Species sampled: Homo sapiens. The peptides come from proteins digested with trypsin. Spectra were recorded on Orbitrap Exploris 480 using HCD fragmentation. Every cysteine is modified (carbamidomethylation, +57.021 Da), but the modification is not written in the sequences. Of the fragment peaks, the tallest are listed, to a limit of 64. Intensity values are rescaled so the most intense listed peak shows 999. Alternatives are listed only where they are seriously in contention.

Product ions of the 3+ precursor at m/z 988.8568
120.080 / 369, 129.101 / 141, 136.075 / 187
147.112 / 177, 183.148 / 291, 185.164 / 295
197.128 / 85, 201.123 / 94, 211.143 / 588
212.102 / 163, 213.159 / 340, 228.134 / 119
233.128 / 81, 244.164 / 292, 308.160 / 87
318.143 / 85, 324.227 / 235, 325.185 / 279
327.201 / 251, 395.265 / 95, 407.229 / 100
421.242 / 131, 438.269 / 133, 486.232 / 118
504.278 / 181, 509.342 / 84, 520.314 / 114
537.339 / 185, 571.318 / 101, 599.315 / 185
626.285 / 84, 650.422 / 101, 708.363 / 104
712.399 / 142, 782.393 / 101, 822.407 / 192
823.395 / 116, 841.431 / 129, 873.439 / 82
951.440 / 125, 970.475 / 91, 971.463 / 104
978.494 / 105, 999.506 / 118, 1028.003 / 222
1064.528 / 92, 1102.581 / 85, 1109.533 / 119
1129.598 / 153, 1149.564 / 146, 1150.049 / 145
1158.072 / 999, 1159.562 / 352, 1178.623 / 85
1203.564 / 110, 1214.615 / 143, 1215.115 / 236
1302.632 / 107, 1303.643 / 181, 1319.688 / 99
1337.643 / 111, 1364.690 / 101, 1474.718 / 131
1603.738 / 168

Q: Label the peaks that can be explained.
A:
  147.11 y1 +K
  504.28 y5
  708.36 y7 +GF
  822.41 y8 +N
  951.44 y9 +E
  1064.53 y10 +L
  1337.64 y12 +CL
  1474.72 y13 +H
  1603.74 y14 +E
  999.51 y18++
  1028.00 y19++ +G
  1109.53 y20++ +Y
  1158.07 y21++ +P
  1214.62 y22++ +L
  1319.69 y24++ +PL
  213.16 b2 +VL
  327.20 b3 +N
  537.34 b5 +PL
  650.42 b6 +L
  129.10 y1-H2O
  1149.56 y21-NH3++
  407.23 b4-NH3
  520.31 b5-NH3
  185.16 a2
  509.34 a5
  183.15 PL-CO internal
  211.14 PL internal
  212.10 NP internal
  228.13 LN internal
  318.14 PYG internal
  324.23 PLL internal
  325.19 LNP internal
  395.27 PALI internal
  438.27 LNPL internal
  486.23 PYGPA internal
  599.32 PYGPAL internal
  120.08 immonium F
  136.08 immonium Y
  1215.12 y22++ M+1

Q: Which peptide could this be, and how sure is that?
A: VLNPLLPYGPALIEHCLLENGFSGNVK
Estimated probability: 0.99

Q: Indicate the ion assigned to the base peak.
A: m/z 1158.072, ion y21++, the last 21 residues (PYGPALIEHCLLENGFSGNVK), charge 2+.

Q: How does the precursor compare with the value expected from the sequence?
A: Using the theoretical m/z of 988.8599, one obtains an error of -3.1 ppm.

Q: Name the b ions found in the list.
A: b2, b3, b5 and b6.